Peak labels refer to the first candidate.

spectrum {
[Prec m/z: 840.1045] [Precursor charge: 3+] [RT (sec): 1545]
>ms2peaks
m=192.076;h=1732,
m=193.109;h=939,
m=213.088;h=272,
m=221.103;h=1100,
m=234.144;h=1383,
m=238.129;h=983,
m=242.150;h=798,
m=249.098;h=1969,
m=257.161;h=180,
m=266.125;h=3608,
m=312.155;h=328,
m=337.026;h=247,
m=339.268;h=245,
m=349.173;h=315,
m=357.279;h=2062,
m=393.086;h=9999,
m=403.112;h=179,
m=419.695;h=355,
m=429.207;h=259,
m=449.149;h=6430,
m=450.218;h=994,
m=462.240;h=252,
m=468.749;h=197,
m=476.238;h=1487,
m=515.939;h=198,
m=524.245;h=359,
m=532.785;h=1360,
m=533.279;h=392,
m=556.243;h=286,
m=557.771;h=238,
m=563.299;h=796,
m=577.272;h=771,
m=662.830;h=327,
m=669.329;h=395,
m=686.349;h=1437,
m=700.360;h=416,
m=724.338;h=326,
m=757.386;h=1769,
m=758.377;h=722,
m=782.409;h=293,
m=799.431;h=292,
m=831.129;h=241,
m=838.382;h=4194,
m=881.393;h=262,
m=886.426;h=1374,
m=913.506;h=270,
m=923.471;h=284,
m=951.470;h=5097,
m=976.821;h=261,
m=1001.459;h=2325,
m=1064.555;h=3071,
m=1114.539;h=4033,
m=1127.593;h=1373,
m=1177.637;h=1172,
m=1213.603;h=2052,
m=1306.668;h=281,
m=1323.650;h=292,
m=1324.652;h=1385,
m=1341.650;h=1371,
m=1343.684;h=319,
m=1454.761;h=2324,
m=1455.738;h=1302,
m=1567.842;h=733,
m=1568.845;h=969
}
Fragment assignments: 213.088 -> internal PD, 234.144 -> y2+, 238.129 -> a2+, 242.150 -> internal LQ, 266.125 -> b2+, 312.155 -> internal PDV, 349.173 -> y3+, 419.695 -> b7++, 450.218 -> y4+, 476.238 -> b8++, 532.785 -> b9++, 557.771 -> y10++, 563.299 -> y5+, 577.272 -> b5+, 662.830 -> y12-NH3++, 686.349 -> internal PDVFNL, 700.360 -> y6+, 724.338 -> b6+, 757.386 -> y7+, 838.382 -> b7+, 886.426 -> y8+, 923.471 -> a8+, 951.470 -> b8+, 1001.459 -> y9+, 1064.555 -> b9+, 1114.539 -> y10+, 1177.637 -> b10+, 1213.603 -> y11+, 1323.650 -> y12-H2O+, 1324.652 -> y12-NH3+, 1341.650 -> y12+, 1454.761 -> y13+, 1567.842 -> y14+, 1568.845 -> y14+ iso1
Peptide: AH[Carbamidomethyl]PDVFNLLLQVLDEGHLTDSK [low] / [Carbamidomethyl]-AHPDVFNLLLQVLDEGHLTDSK [very low]
The peaks do not settle the modification site.

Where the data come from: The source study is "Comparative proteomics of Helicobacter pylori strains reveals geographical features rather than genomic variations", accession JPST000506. Conditions of this sample: organism: Helicobacter pylori. enzyme=trypsin.